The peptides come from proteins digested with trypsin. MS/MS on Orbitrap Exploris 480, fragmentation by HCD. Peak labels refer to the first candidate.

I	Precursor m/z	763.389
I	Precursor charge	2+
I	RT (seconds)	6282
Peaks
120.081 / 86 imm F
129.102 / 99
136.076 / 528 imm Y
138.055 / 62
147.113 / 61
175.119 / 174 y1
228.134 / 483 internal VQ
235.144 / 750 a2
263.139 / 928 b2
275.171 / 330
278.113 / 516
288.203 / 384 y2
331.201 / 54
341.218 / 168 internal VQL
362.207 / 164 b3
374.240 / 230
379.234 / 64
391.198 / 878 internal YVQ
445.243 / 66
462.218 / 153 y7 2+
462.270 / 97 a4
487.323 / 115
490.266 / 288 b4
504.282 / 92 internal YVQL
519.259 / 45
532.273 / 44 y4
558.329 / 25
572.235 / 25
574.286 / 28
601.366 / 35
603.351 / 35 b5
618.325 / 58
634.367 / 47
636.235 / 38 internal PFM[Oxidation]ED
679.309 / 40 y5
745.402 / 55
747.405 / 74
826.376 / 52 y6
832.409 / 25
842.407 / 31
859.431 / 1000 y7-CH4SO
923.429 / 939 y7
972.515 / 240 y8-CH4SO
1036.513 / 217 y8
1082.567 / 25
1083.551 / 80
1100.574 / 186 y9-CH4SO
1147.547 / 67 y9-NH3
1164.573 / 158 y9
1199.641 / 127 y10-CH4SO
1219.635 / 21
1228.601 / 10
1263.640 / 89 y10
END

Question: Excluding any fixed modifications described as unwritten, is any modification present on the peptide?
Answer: Yes, the peptide has oxidation on M8.

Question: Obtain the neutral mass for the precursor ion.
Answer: Neutral mass = 2 × (m/z − 1.00728) = 1524.763 Da.

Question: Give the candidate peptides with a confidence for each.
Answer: {"VYVQLPFM[Oxidation]EDLR": "99%"}

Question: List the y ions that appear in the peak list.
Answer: y1, y2, y4, y5, y6, y7, y8, y9 and y10.

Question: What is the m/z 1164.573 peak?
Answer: The peak at m/z 1164.573 comes from y9, that is, the last 9 residues (QLPFMEDLR), charge 1+.

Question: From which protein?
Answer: X-ray repair cross-complementing protein 5 (XRCC5, P13010), residues 420 to 431.